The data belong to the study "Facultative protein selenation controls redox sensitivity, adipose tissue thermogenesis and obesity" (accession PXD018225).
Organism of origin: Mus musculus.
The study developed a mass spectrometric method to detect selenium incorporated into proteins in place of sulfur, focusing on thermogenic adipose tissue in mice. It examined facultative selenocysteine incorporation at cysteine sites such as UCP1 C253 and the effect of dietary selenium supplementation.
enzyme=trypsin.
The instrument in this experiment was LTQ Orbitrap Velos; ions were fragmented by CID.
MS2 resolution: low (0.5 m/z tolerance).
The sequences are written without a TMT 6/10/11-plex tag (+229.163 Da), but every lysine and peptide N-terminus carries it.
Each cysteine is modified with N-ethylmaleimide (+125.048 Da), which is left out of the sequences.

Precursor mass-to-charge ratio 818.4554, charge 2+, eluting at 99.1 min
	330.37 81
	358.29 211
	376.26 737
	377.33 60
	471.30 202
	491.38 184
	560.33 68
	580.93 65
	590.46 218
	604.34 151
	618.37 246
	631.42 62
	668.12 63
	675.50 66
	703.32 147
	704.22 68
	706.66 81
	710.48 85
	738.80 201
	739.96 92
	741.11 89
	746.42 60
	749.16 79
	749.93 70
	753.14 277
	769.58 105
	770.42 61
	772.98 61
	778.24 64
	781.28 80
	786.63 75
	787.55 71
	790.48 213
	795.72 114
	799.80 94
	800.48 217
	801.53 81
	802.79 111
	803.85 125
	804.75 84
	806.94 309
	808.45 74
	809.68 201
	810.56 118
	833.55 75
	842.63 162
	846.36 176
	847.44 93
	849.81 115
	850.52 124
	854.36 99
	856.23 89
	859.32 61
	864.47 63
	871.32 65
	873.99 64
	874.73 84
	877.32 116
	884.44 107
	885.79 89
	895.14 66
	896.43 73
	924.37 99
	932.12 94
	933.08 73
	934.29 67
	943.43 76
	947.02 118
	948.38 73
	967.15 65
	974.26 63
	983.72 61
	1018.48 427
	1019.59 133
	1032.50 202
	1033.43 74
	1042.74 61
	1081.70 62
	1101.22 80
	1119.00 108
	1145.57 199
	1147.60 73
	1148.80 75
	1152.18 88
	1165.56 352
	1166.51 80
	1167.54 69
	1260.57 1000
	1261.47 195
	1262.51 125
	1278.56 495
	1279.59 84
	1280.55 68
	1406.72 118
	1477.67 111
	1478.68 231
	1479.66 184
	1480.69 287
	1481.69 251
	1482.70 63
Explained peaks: y1 = 376.26 | y2 = 491.38 | y3 = 604.34 | y4 = 790.48 | y5 = 1018.48 | y6 = 1165.56 | y7 = 1278.56 | b2 = 471.30 | b3 = 618.37 | b4 = 846.36 | b5 = 1032.50 | b6 = 1145.57 | b7 = 1260.57 | y6-H2O = 1147.60 | a3 = 590.46 | b1 or y1-H2O = 358.29 | parent-H2O(2+) = 809.68 | y1 isotope = 377.33 | b4 isotope = 847.44 | y5 isotope = 1019.59 | b5 isotope = 1033.43 | y6 isotope = 1166.51 | b7 isotope = 1261.47 | y7 isotope = 1279.59
Interpretation: QLFCWIDK
Estimated probability: 65%
Alternative assignments: QLFCWLDK - 35%
Precursor neutral mass: 1634.896 Da